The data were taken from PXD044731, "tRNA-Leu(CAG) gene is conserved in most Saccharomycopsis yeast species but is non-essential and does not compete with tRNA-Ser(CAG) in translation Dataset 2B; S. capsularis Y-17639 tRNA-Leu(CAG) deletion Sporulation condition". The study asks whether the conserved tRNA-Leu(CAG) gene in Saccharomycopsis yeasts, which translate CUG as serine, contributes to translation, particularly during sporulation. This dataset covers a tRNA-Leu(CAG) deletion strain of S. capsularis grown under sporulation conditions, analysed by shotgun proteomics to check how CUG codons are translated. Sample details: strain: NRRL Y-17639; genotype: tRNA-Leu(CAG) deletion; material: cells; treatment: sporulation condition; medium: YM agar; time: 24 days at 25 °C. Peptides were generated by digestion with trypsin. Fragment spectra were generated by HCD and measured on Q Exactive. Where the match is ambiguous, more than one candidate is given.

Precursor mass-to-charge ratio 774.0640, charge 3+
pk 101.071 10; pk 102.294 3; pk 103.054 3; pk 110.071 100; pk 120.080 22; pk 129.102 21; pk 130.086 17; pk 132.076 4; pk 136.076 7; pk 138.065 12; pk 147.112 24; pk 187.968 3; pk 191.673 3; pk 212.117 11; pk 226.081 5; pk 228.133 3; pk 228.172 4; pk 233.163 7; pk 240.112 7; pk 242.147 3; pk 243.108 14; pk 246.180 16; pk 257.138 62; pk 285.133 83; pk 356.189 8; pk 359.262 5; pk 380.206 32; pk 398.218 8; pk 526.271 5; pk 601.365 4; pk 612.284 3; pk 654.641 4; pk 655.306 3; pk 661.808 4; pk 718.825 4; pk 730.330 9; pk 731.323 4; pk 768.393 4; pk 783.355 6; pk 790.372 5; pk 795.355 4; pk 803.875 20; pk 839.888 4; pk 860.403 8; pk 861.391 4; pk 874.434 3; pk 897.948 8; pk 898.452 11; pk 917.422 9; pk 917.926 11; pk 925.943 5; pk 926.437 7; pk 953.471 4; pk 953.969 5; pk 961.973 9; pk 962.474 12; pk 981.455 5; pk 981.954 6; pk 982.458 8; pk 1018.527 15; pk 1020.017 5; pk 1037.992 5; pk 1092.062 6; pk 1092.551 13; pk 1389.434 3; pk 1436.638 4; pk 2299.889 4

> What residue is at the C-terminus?
Residue: lysine (K).

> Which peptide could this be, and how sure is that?
HFIQGGSFGNREEFINQLVK (0.99)

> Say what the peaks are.
y1 147.112; y2 246.180; y3 359.262; y5 601.365; y16^2 897.948; y17^2 961.973; y18^2 1018.527; y19^2 1092.062; b2 285.133; b3 398.218; b4 526.271; b8 874.434; b13^2 730.330; b14^2 803.875; b15^2 860.403; b16^2 917.422; b17^2 981.455; b18^2 1037.992; y1-18 129.102; y1-17 130.086; y17-17^2 953.471; b3-18 380.206; b14-17^2 795.355; a2 257.138; p-17^3 768.393; internal IN 228.133; internal IQ 242.147; internal NQ 243.108; internal INQ 356.189; imm(Q) 101.071; imm(H) 110.071; imm(F) 120.080; y16^2 iso1 898.452; b16^2 iso1 917.926; y17-17^2 iso1 953.969; y17^2 iso1 962.474; b17^2 iso1 981.954; b17^2 iso2 982.458

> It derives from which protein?
Ribosomal 60S subunit protein L7A (DASC09_000330, A0AAV5QD89, Saccharomycopsis crataegensis), residues 232 to 251.

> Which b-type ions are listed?
b2, b3, b4, b8, b13, b14, b15, b16, b17 and b18.